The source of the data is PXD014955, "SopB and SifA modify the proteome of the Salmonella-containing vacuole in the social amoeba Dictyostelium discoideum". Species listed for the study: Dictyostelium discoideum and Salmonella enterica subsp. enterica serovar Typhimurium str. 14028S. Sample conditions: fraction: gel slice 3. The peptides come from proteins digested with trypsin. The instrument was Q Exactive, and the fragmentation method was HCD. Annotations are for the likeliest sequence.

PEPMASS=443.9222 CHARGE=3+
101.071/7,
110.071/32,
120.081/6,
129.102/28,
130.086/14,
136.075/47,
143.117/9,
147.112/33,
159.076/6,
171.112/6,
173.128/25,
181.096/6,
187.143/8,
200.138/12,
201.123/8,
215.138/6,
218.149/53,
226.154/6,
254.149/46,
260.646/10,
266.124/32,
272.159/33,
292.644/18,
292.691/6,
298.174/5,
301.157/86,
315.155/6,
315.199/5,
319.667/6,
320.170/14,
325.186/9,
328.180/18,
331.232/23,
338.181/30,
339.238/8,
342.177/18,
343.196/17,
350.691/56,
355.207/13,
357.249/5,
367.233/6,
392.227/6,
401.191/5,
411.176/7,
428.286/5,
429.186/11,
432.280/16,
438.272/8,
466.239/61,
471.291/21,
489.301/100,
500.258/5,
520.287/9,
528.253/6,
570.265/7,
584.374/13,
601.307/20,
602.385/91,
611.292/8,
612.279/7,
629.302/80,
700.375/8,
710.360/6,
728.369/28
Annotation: {"101.071": "immonium Q", "110.071": "immonium H", "129.102": "y1-H2O", "130.086": "y1-NH3", "136.075": "immonium Y", "143.117": "LG-CO internal", "147.112": "y1", "159.076": "GT internal", "171.112": "LG internal", "173.128": "a2", "187.143": "TL-CO internal", "200.138": "y2-H2O", "201.123": "b2", "215.138": "TL internal", "218.149": "y2", "254.149": "LGT-H2O internal", "266.124": "HQ internal", "272.159": "LGT internal", "292.691": "y6-H2O^2+", "315.155": "b5^2+", "320.170": "b3-H2O", "331.232": "y3", "338.181": "b3", "343.196": "GTLA internal", "429.186": "HQY internal", "432.280": "y4", "466.239": "b4", "471.291": "y5-H2O", "489.301": "y5", "528.253": "HQYV internal", "584.374": "y6-H2O", "601.307": "a5", "602.385": "y6", "611.292": "b5-H2O", "612.279": "b5-NH3", "629.302": "b5", "700.375": "a6", "710.360": "b6-H2O", "728.369": "b6"}
Putative peptide: SIHQYVLGTLAK
Est. probability: 0.99
Mods: none | Elemental formula: C61H100N16O17 | Precursor mass error: -0.3 ppm | Bond coverage: 10 of 11 | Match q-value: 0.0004 | Species: Dictyostelium discoideum | Measured neutral mass: 1328.745 Da